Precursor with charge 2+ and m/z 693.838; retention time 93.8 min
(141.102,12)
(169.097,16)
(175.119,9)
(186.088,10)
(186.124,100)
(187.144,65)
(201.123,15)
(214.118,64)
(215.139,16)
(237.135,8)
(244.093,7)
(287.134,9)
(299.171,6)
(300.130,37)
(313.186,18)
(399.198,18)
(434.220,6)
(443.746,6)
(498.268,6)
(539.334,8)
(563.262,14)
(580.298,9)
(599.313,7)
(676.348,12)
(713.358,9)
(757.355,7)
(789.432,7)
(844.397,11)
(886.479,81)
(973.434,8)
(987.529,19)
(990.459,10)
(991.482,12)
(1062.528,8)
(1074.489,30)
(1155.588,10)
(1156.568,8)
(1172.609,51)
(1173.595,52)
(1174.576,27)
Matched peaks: 300.130 y(3) +HGS; 399.198 y(4) +V; 498.268 y(5) +V; 599.313 y(6) +T; 713.358 y(7) +N; 844.397 y(8) +M; 973.434 y(9) +E; 1074.489 y(10) +T; 214.118 b(2) +NV; 313.186 b(3) +V; 186.124 a(2)
Possible peptides:
1. NVVTEMNTVVHGS [high]
Modified residues: none | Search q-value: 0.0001 | Protein's organism: Bdellovibrio bacteriovorus
Probably co-isolated: TIGQTPLIEMQR, 2+, precursor 693.87. Ions: 175.119 y(1); 215.139 b(2); 434.220 y(3); 563.262 y(4); 676.348 y(5); 789.432 y(6); 886.479 y(7); 987.529 y(8); 1172.609 y(10)

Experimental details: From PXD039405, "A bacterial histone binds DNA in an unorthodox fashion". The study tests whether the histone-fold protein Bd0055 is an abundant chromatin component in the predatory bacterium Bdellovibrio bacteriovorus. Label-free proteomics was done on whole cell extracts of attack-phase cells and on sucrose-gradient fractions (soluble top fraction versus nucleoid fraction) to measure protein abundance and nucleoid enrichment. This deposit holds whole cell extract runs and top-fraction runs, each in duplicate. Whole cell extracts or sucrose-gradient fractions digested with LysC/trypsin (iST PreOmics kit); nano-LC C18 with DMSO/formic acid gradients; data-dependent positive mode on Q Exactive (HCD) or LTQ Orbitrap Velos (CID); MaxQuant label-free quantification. Proteins were proteolysed with trypsin. Method used for fragmentation: HCD.